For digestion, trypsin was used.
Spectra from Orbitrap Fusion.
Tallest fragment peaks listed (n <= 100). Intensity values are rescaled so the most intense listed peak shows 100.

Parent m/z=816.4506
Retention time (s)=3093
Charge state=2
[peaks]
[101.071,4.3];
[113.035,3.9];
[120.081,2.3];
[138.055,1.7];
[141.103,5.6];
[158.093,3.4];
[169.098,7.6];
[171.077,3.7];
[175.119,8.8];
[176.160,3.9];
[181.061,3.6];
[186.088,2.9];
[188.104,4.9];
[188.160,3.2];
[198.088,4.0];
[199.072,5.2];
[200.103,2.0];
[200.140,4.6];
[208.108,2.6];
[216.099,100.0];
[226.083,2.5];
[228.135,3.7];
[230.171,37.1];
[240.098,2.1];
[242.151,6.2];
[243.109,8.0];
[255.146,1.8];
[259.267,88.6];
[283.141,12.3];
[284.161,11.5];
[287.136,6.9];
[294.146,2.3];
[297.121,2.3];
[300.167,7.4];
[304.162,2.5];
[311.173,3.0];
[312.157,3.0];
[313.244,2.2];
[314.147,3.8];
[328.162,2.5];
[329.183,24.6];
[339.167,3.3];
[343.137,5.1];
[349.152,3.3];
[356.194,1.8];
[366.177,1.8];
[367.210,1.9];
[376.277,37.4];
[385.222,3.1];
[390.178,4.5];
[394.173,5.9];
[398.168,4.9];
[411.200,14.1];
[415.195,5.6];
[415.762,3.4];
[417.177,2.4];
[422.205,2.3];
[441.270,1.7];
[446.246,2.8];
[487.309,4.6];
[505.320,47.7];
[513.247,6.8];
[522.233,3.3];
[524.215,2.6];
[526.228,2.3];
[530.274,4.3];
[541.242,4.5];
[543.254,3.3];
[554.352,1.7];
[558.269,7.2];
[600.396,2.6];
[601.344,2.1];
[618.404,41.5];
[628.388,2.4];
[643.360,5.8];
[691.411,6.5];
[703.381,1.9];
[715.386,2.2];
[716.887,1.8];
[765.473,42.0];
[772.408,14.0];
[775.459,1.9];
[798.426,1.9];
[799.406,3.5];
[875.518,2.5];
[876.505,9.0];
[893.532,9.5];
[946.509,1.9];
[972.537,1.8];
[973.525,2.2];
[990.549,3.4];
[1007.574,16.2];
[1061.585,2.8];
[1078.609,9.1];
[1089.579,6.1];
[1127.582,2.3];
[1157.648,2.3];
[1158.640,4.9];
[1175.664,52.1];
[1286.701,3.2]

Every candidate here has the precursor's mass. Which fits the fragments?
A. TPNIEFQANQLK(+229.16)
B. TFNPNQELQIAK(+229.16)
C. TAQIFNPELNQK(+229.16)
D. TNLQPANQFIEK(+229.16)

(D)
Counting the matched b and y ions gives 1 for A, 1 for B, 2 for C and 11 for D.

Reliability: almost certain, 99%
Explained peaks: {"y1+": 376.277, "y2+": 505.320, "y3+": 618.404, "y4+": 765.473, "y5+": 893.532, "y6+": 1007.574, "y7+": 1078.609, "y8+": 1175.664, "b2+": 216.099, "b3+": 329.183, "b10+": 1127.582, "y2-H2O+": 487.309, "y3-H2O+": 600.396, "y5-H2O+": 875.518, "y5-NH3+": 876.505, "y6-NH3+": 990.549, "y7-NH3+": 1061.585, "y8-H2O+": 1157.648, "y8-NH3+": 1158.640, "y9-NH3+": 1286.701, "y9-H2O++": 643.360, "b2-H2O+": 198.088, "b2-NH3+": 199.072, "b3-H2O+": 311.173, "b3-NH3+": 312.157, "a2+": 188.104, "internal-PA-CO": 141.103, "internal-AN-CO": 158.093, "internal-PA": 169.098, "internal-AN": 186.088, "internal-NL-CO": 200.140, "internal-NL": 228.135, "internal-LQ": 242.151, "internal-NQ": 243.109, "internal-PAN": 283.141, "internal-ANQ": 314.147, "internal-NLQ": 356.194, "internal-NQF": 390.178, "internal-QPAN": 411.200, "internal-PANQF": 558.269, "immonium Q": 101.071, "immonium F": 120.081, "tag ion": 230.171}